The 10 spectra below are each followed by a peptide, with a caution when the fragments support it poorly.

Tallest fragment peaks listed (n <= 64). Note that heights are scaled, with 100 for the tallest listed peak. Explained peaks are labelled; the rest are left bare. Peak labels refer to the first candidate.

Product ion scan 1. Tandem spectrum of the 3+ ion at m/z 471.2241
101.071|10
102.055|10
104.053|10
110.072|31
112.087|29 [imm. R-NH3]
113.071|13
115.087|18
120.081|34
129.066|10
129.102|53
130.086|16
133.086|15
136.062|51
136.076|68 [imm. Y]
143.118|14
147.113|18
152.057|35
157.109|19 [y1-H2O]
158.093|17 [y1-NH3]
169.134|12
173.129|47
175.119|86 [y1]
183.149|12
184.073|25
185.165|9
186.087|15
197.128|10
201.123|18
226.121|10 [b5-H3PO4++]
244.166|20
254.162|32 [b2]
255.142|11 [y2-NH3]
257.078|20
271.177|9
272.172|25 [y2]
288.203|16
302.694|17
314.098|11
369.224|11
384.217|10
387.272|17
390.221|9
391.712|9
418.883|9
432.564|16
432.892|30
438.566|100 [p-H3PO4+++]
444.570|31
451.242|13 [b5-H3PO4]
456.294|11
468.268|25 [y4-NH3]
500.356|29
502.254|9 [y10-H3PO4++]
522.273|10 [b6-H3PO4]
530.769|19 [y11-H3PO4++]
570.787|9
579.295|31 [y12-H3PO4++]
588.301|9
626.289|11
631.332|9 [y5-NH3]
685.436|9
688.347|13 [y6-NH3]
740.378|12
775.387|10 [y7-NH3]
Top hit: RPGS[Phospho]AASGYGRPR
Match confidence: 98%
Chemical formula: C55H91N22O20P
Protein's organism: Neurospora crassa
Residues the ladder does not order: R1-P2, G3-R11

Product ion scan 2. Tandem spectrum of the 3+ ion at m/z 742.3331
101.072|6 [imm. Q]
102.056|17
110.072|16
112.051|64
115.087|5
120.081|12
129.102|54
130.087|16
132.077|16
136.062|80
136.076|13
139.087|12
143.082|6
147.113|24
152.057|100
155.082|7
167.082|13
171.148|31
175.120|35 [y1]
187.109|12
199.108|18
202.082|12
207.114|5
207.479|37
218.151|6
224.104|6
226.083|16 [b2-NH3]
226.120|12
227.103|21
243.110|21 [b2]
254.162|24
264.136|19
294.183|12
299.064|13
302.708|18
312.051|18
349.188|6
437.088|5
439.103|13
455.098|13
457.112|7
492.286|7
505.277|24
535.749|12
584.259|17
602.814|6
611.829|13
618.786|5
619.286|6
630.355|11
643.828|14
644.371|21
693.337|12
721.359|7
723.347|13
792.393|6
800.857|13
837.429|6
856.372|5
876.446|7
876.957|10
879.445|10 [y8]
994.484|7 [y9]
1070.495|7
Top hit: NQLT[Phospho]KSQAS[Phospho]LDDSSSVTKR
Match confidence: 20%
Alternative assignments: NQLTKS[Phospho]QAS[Phospho]LDDSSSVTKR, probability 20%; NQLT[Phospho]KS[Phospho]QASLDDSSSVTKR, probability 15%; another sequence or form, probability 45%

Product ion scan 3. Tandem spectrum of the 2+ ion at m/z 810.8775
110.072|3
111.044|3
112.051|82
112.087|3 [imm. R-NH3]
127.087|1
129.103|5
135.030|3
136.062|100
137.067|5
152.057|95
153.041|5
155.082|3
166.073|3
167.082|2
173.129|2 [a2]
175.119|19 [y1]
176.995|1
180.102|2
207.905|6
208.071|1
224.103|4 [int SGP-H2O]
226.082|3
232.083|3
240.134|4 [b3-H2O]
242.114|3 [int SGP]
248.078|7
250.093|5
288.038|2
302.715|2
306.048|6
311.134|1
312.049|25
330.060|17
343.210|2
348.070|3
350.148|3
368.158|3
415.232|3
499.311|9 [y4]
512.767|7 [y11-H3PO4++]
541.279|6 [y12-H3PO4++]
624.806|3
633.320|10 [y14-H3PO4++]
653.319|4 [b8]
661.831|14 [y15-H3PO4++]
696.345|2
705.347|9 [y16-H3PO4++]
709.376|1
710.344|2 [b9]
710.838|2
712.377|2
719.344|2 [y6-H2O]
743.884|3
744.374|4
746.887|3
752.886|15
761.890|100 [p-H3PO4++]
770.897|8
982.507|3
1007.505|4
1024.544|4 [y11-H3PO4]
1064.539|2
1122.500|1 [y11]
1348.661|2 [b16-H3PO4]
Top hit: LSGPSGPGGSSAS[Phospho]PARR
Match confidence: 80%
Alternative assignments: LSGPSGPGGSS[Phospho]ASPARR, probability 10%; LSGPSGPGGS[Phospho]SASPARR, probability 10%
Protein's organism: Neurospora crassa

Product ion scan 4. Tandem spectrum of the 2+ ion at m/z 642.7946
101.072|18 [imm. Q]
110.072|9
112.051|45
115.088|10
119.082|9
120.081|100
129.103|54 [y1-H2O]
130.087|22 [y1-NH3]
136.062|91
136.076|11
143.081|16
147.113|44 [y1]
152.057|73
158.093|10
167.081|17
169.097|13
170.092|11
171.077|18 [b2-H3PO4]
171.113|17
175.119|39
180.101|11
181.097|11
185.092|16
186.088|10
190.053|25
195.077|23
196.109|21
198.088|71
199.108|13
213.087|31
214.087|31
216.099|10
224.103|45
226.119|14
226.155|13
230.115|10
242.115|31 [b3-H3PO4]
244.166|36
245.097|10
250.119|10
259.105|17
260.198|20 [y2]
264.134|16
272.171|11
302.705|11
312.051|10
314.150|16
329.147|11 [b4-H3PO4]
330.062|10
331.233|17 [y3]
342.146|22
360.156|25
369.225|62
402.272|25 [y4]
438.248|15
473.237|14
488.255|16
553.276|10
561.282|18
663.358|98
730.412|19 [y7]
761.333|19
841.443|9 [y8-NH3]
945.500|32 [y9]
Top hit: ST[Phospho]ASQDNVAALK
Match confidence: 60%
Alternative assignments: S[Phospho]TASQDNVAALK, probability 40%
Protein's organism: Neurospora crassa

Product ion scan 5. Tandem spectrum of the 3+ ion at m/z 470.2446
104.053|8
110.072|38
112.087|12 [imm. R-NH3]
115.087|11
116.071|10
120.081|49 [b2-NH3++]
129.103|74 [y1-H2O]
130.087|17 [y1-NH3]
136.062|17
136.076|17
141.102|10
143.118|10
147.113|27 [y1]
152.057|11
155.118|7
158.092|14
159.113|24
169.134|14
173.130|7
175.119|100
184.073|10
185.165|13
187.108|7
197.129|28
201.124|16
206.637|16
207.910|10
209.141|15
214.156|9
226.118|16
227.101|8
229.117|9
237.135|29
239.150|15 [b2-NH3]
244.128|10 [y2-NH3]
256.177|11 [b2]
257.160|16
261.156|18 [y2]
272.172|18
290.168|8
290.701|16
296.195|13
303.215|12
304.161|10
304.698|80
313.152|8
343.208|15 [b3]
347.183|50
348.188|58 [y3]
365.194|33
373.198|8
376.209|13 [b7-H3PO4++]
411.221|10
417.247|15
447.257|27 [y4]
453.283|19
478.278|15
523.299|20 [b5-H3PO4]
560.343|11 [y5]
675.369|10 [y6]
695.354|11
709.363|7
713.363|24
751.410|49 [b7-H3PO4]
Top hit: VRSPT[Phospho]LDLVSNK
Match confidence: 85%
Alternative assignments: VRS[Phospho]PTLDLVSNK, probability 15%
Chemical formula: C57H102N17O22P
Protein's organism: Neurospora crassa
Residues the ladder does not order: V1-R2, P4-L6

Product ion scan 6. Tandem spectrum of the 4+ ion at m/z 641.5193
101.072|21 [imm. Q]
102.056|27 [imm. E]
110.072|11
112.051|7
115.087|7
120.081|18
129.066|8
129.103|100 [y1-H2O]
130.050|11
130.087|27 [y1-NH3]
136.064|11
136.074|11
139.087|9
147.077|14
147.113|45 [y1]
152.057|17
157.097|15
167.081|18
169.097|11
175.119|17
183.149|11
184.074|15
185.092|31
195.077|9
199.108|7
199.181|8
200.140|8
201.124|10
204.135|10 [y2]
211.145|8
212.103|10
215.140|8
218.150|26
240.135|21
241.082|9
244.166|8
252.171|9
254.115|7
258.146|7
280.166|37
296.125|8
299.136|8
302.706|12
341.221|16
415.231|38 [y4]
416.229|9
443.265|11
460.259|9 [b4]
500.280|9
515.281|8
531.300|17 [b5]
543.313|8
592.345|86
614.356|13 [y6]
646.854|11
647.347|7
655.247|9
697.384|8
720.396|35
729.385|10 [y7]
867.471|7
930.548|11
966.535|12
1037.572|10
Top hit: KLM[Oxidation]AATQEES[Phospho]DEEM[Oxidation]EDAKPNGK
Match confidence: 50%
Alternative assignments: KLM[Oxidation]AAT[Phospho]QEESDEEM[Oxidation]EDAKPNGK, probability 40%
Protein's organism: Neurospora crassa

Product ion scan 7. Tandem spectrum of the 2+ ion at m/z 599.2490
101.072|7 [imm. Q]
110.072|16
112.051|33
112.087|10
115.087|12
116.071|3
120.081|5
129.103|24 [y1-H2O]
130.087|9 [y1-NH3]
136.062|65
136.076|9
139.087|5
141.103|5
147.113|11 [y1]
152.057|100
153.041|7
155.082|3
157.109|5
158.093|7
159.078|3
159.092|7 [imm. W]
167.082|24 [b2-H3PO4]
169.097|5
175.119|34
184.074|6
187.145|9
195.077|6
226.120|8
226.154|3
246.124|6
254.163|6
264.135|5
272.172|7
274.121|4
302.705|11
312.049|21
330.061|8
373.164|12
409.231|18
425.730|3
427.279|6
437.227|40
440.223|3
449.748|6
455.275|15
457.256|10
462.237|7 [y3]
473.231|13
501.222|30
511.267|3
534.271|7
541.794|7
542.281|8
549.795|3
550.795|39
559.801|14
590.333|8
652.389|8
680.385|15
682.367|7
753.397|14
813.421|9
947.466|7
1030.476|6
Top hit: PS[Phospho]ATGQNWEK
Match confidence: 60%
Alternative assignments: PSAT[Phospho]GQNWEK, probability 30%
Protein's organism: Neurospora crassa

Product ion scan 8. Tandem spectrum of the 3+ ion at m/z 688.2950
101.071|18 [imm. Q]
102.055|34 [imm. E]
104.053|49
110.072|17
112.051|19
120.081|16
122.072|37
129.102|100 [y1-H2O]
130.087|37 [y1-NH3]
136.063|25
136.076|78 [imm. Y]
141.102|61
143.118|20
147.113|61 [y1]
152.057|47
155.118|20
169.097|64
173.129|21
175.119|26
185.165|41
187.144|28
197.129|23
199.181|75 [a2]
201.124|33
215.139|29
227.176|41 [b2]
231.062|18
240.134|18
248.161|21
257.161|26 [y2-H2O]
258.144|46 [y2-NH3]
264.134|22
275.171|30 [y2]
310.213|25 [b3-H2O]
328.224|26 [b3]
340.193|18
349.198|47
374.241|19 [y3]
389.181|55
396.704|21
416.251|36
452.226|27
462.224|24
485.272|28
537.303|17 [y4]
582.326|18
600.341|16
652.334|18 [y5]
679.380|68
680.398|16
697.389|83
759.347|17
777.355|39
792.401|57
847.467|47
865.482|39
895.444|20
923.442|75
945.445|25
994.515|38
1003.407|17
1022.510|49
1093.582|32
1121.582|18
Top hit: IITLVS[Phospho]DDEDDDDYVQK
Match confidence: 85%
Alternative assignments: another sequence or form, probability 15%
Chemical formula: C84H132N19O39P
Protein's organism: Neurospora crassa
Residues the ladder does not order: L4-D12

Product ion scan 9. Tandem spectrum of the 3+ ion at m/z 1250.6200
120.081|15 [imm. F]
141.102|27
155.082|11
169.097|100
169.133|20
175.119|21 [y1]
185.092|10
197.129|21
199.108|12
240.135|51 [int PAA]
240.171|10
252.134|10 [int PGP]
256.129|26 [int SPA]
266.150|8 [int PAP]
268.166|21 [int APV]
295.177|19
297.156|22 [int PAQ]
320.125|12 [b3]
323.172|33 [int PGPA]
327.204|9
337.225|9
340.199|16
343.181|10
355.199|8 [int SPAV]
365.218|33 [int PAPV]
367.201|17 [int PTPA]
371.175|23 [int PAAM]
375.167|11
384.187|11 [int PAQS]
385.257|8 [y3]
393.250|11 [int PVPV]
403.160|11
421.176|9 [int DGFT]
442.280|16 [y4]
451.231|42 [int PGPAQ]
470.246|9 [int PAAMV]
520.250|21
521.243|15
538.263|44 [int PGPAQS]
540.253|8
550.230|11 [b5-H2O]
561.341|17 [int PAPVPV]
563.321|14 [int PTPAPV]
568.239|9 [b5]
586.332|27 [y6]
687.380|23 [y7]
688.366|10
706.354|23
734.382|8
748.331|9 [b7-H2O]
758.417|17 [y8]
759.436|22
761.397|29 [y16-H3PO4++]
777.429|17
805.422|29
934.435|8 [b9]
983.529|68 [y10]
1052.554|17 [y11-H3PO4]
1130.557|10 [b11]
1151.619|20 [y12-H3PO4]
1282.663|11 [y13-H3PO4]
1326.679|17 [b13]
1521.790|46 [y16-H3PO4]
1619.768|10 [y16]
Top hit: FDGFTPTPAPVPVPGPAQSPAVPAAMVS[Phospho]PQATGSGPIR
Match confidence: 90%
Chemical formula: C166H258N43O52PS
Protein's organism: Neurospora crassa
Residues the ladder does not order: F1-G3, F4-T5, P6-A9, P10-V11, P12-V13, P14-V22, P23-S28, P29-Q30, G33-S34, P36-I37

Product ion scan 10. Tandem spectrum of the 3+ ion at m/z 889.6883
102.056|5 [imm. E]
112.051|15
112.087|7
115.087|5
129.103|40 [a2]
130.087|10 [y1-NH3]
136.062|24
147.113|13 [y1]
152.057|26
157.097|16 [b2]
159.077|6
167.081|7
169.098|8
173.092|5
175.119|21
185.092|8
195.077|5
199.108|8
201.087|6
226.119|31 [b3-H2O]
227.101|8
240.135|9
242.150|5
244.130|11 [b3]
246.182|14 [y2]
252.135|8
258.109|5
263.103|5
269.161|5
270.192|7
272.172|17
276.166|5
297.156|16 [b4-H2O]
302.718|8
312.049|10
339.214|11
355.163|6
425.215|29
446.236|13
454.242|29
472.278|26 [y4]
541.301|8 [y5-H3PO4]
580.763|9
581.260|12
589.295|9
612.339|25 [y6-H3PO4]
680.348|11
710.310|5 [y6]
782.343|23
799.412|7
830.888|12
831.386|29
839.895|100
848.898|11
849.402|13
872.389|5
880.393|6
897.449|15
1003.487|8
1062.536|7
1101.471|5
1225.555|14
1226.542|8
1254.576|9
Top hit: GVSAPSSTTGVDADDDES[Phospho]SVAS[Phospho]PEVK
Match confidence: 40%
Alternative assignments: GVSAPSSTTGVDADDDESS[Phospho]VAS[Phospho]PEVK, probability 30%; GVSAPSS[Phospho]TTGVDADDDESSVAS[Phospho]PEVK, probability 5%; another sequence or form, probability 25%

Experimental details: The sample was prepared from Neurospora crassa. Peptides were generated by digestion with trypsin. Which instrument? Q Exactive.